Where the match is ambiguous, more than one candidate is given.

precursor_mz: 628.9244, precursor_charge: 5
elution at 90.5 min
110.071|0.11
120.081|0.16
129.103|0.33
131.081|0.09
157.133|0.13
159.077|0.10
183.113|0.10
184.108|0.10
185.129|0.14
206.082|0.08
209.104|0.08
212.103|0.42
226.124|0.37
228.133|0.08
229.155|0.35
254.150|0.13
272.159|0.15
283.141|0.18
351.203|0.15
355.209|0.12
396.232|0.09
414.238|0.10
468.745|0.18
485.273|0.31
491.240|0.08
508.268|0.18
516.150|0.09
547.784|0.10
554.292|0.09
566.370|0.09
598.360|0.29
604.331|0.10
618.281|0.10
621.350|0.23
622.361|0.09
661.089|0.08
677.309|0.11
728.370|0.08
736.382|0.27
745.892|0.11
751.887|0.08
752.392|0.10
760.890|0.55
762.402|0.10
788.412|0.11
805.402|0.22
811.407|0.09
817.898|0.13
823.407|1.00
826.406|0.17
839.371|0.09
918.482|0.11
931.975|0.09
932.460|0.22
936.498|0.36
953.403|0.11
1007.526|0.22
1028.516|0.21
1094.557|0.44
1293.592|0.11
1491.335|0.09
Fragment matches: 823.407 y_7 | 760.890 b_15++ | 1094.557 y_10 | 212.103 internal PN | 936.498 y_8 | 129.103 y_1-H2O | 485.273 b_5 | 598.360 b_6 | 736.382 y_6 | 621.350 y_5 | 805.402 y_7-H2O | 1007.526 y_9 | 468.745 y_8++ | 283.141 internal PNA | 508.268 y_4 | 826.406 b_16++ | 272.159 internal ALS | 185.129 internal AL | 157.133 internal AL-CO | 817.898 b_16-NH3++ | 254.150 internal ALS-H2O | 355.209 y_3 | 110.071 immonium H | 918.482 y_8-H2O | 159.077 internal SA | 547.784 y_10++ | 184.108 internal PN-CO | 752.392 b_15-H2O++ M+1 | 414.238 b_4 | 604.331 y_11++ | 554.292 internal PNALSA | 131.081 internal SA-CO | 931.975 b_18++ | 396.232 b_4-H2O | 491.240 y_4-NH3 | 751.887 b_15-H2O++ | 209.104 internal AH
Putative peptide: KVADALTNAVAHVDDMPNALSALSDLH[+15.9949]AHK (confidence 65%); else KVADALTNAVAHVDDMPNALSALSDLHAH[+15.9949]K (confidence 5%)
Positional isomers that this scan does not fully resolve.
Measured neutral mass: 3139.586 Da

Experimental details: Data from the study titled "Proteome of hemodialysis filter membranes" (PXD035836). The sample was sourced from Homo sapiens. Conditions of this sample: material: hemodialysis membrane eluate; clinical group: end stage renal disease; treatment: hemodialysis; extract: chaotropic buffer elution; time: day 5; method: Orbitrap Exploris 480 with FAIMS. Protease: trypsin. The spectra were recorded with HCD fragmentation.